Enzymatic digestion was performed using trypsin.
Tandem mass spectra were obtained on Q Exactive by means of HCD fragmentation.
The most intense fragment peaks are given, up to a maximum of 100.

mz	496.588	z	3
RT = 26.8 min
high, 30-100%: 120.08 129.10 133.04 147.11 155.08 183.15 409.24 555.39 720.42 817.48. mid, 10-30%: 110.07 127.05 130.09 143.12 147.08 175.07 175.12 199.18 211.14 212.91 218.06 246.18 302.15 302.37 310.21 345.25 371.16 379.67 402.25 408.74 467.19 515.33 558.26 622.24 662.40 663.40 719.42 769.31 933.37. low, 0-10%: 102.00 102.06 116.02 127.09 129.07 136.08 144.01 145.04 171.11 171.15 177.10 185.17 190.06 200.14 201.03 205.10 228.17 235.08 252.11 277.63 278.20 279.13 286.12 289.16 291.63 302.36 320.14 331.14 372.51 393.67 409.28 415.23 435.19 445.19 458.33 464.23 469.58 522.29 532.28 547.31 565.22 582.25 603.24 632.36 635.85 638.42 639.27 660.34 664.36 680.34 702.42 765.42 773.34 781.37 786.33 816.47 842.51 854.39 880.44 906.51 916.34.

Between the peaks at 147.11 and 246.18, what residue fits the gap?
A difference of 99.07 is observed; it matches valine (V), residue mass 99.07.

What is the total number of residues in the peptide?
13 amino acid residues.

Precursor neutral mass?
Take the m/z, subtract 1.00728, multiply what remains by 3, and you get 1486.742 Da.

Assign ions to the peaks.
147.11 y1
246.18 y2
345.25 y3
458.33 y4
555.39 y5
278.20 y5(2+)
702.42 y6
906.51 y8
522.29 y9(2+)
635.85 y11(2+)
664.36 y12(2+)
218.06 b2
331.14 b3
445.19 b4
582.25 b5
291.63 b5(2+)
639.27 b6
320.14 b6(2+)
786.33 b7
393.67 b7(2+)
933.37 b8
467.19 b8(2+)
129.10 y1-18
130.09 y1-17
228.17 y2-18
638.42 y6-64
842.51 y8-64
632.36 y12-64(2+)
565.22 b5-17
622.24 b6-17
769.31 b7-17
916.34 b8-17
133.04 a1
190.06 a2
310.21 int. PIV
409.28 int. PIVV
110.07 imm(H)
120.08 imm(F)

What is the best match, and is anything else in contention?
C[Carbamidomethyl]GINHGFM[Oxidation]PIVVK
Confidence in the match: almost certain

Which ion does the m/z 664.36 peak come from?
m/z 664.36, ion y12(2+), the last 12 residues (GINHGFMPIVVK), charge 2+.

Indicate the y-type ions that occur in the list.
y1, y2, y3, y4, y5, y6, y8, y9, y11 and y12.